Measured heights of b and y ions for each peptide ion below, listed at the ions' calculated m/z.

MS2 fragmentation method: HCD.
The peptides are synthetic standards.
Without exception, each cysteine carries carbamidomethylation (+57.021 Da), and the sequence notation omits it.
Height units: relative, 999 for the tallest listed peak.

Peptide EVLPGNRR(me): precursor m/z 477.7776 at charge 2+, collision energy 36
189.135(470) y1
229.118(809) b2
258.654(10) y4²⁺
307.180(999) y5²⁺
342.202(30) b3
345.236(40) y2
363.722(390) y6²⁺
413.256(250) y7²⁺
516.300(60) y4
613.353(619) y5
726.437(100) y6
766.421(70) b7

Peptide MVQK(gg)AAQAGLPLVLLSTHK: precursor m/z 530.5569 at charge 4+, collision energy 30
147.113(70) y1
231.116(210) b2
284.172(90) y2
293.171(20) y5²⁺
336.679(20) b5²⁺
349.713(50) y6²⁺
359.175(80) b3
372.197(70) b6²⁺
374.241(30) y10³⁺
385.219(130) y3
399.248(70) y7²⁺
436.226(20) b7²⁺
472.251(330) y4
500.256(40) b9²⁺
504.316(999) y9²⁺
556.798(70) b10²⁺
560.858(40) y10²⁺
585.336(400) y5
587.684(20) y16³⁺
589.369(110) y11²⁺
601.313(40) b4
605.324(70) b11²⁺
624.887(120) y12²⁺
630.370(30) y17³⁺
661.866(40) b12²⁺
663.393(30) y18³⁺
672.350(100) b5
698.420(470) y6
711.400(20) b13²⁺
724.435(20) y14²⁺
743.387(60) b6
797.488(320) y7
910.572(90) y8
999.504(30) b9
1007.625(519) y9
1112.588(70) b10
1177.730(20) y11

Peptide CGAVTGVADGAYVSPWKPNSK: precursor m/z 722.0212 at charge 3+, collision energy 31
147.113(150) y1
218.059(330) b2
234.145(40) y2
289.096(999) b3
348.188(20) y3
388.165(100) b4
428.737(80) y7²⁺
445.241(480) y4
472.253(80) y8²⁺
489.213(30) b5
521.788(30) y9²⁺
546.234(30) b6
573.336(110) y5
603.319(60) y10²⁺
645.302(50) b7
667.349(40) y12²⁺
716.340(50) b8
724.862(30) y13²⁺
759.415(60) y6
760.381(120) y14²⁺
809.915(30) y15²⁺
838.426(140) y16²⁺
856.468(340) y7
860.412(20) b17²⁺
888.388(30) b10
888.949(210) y17²⁺
938.484(60) y18²⁺
943.500(350) y8
959.425(90) b11
1042.568(180) y9
1205.631(150) y10
1333.690(70) y12
1448.717(30) y13
1519.754(70) y14

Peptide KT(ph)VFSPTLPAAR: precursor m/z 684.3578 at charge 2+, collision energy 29
175.119(97) y1
310.116(204) b2
363.219(97) y7²⁺
409.185(32) b3
414.246(333) y4
556.253(86) b4
643.285(64) b5
725.430(999) y7
812.462(805) y8
954.470(54) b8
959.531(816) y9
1058.599(633) y10
1239.613(54) y11

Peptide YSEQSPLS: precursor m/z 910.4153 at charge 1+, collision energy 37
219.134(350) y2
251.103(639) b2
316.187(999) y3
380.145(160) b3
403.219(240) y4
508.204(90) b4
595.236(60) b5

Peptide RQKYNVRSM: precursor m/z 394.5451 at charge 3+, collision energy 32
150.058(90) y1
237.090(60) y2
285.167(270) b2
288.666(160) b4²⁺
345.688(30) b5²⁺
393.191(330) y3
413.262(629) b3
473.272(40) b7²⁺
492.260(649) y4
576.325(130) b4
606.303(999) y5
690.368(40) b5
769.366(240) y6
897.461(30) y7

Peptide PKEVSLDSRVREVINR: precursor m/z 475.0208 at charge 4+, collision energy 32
175.119(90) y1
226.155(80) b2
355.198(50) b3
376.891(989) y9³⁺
385.208(10) b7²⁺
402.246(20) y3
415.234(10) y10³⁺
443.267(20) y7²⁺
454.266(20) b4
466.256(20) b12³⁺
481.939(90) y12³⁺
499.279(10) b13³⁺
501.314(10) y4
514.962(230) y13³⁺
541.298(10) b5
557.976(999) y14³⁺
564.833(50) y9²⁺
600.674(729) y15³⁺
622.347(20) y10²⁺
630.357(20) y5
722.405(30) y12²⁺
769.409(60) b7
771.939(10) y13²⁺

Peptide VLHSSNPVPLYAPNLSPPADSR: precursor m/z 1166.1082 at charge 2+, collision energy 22
262.151(461) y2
350.219(154) b3
437.251(77) b4
524.283(77) b5
638.326(461) b6
642.321(768) y6
729.353(230) y7
834.447(999) b8
991.503(77) y19²⁺
1044.584(230) b10
1053.532(615) y10
1060.032(538) y20²⁺
1124.569(384) y11
1207.647(307) b11
1278.684(461) b12
1287.633(154) y12
1497.770(845) y14
1689.896(307) b16
1693.891(384) y16